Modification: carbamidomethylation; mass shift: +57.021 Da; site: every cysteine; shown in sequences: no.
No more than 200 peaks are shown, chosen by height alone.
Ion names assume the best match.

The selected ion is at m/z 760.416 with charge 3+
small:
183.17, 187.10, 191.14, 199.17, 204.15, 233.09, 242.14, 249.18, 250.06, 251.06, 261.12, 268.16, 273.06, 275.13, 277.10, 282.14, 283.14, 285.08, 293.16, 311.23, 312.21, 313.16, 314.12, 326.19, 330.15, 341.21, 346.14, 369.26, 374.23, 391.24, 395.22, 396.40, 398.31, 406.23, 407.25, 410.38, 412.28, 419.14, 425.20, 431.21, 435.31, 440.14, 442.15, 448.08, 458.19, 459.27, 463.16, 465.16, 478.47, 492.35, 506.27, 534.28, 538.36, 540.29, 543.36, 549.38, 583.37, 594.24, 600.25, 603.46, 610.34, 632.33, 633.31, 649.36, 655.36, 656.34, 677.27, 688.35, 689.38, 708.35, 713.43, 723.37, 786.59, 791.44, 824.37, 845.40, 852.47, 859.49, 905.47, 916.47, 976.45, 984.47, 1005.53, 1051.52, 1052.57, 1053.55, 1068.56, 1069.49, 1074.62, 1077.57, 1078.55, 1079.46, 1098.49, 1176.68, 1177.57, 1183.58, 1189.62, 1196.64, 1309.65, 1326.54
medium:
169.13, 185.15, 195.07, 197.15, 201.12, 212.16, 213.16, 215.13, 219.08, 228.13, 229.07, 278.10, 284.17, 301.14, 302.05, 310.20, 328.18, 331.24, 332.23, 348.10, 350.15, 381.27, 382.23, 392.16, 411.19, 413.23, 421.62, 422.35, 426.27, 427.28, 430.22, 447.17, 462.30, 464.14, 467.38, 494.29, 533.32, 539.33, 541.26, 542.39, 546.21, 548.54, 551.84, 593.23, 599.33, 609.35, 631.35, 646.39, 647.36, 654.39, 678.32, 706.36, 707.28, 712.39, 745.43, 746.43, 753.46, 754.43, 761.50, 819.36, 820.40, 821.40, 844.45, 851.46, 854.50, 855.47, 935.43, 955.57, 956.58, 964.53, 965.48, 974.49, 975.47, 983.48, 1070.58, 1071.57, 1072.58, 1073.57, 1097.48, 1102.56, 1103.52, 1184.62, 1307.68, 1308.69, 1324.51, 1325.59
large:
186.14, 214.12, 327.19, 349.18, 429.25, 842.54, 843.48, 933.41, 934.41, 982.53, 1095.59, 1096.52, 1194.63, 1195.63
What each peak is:
m/z 195.07: y2-NH3
m/z 212.16: y2
m/z 283.14: b2-H2O
m/z 301.14: b2
m/z 349.18: y3
m/z 350.15: y3 iso1
m/z 462.30: y4
m/z 463.16: y4 iso1
m/z 464.14: b3
m/z 467.38: b7^2
m/z 478.47: y9^2
m/z 533.32: y5
m/z 534.28: y5 iso1
m/z 593.23: b4
m/z 594.24: b4 iso1
m/z 646.39: y6
m/z 647.36: y6 iso1
m/z 678.32: a5
m/z 688.35: b5-H2O
m/z 706.36: b5
m/z 745.43: y7
m/z 819.36: b6
m/z 842.54: y8
m/z 905.47: a7
m/z 933.41: b7
m/z 955.57: y9
m/z 1070.58: y10
m/z 1079.46: b8-NH3
Proposed sequence: YHYELLNYIDLPVLAIHGK[+8.0142] [almost certain, 99%]
Formula: C103[13C]6H163N23[15N]2O28
Theoretical neutral mass: 2278.2241 Da
From protein: ATP-dependent RNA helicase DDX18 (DDX18, Q9NVP1)
Location: 440-458
Precursor neutral mass: 2278.226 Da
Residues whose order the peaks leave open: Y1-H2, Y8-I9, G18-K19

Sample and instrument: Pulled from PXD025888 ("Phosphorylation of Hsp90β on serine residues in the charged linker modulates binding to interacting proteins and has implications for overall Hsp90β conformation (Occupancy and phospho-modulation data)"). In terms of species, the sample is from Homo sapiens. Spectra from Orbitrap Fusion. MS2 resolution: low (0.5 m/z tolerance).